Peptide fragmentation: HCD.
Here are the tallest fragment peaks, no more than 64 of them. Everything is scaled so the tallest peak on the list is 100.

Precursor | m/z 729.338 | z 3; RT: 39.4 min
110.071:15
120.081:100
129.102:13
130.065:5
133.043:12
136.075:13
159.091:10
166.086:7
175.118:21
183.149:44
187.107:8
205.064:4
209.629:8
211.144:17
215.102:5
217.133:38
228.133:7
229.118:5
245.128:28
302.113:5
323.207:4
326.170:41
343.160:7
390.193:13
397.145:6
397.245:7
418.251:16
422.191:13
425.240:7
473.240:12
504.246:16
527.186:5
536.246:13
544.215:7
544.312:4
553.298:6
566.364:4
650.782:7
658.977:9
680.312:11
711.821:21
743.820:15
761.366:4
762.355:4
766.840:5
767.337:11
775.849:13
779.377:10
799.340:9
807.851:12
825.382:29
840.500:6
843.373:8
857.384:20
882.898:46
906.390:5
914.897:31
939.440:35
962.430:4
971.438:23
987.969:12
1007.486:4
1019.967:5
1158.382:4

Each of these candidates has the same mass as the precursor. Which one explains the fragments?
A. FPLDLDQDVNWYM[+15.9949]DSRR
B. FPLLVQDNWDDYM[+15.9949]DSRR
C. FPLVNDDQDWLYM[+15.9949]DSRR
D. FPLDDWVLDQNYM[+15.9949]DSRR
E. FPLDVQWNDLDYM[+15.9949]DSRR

(E)
How many b and y ions match? 12 for A, 10 for B, 10 for C, 12 for D and 16 for E.

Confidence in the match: firm, 99%
Labelled peaks:
immonium F 120.081
immonium Y 136.075
immonium W 159.091
y1 175.118
int(PL-CO) 183.149
int(DV-CO) 187.107
y3++ 209.629
int(PL) 211.144
int(DV) 215.102
a2 217.133
int(VQ) 228.133
int(LD) 229.118
b2 245.128
int(PLD) 326.170
int(DVQ) 343.160
y6-CH4SO++ 390.193
y3 418.251
y6++ 422.191
int(PLDV) 425.240
b4 473.240
y8-CH4SO++ 504.246
y8++ 536.246
int(QWND) 544.215
int(PLDVQ) 553.298
y10++ 650.782
y5 680.312
y11-CH4SO++ 711.821
y11++ 743.820
y12-CH4SO++ 775.849
y6-CH4SO 779.377
y12-NH3++ 799.340
y12++ 807.851
y13-CH4SO++ 825.382
y6 843.373
y13++ 857.384
y14-CH4SO++ 882.898
y14-NH3++ 906.390
y14++ 914.897
y15-CH4SO++ 939.440
y15-H2O++ 962.430
y15++ 971.438
y16-CH4SO++ 987.969
y8-CH4SO 1007.486
y16++ 1019.967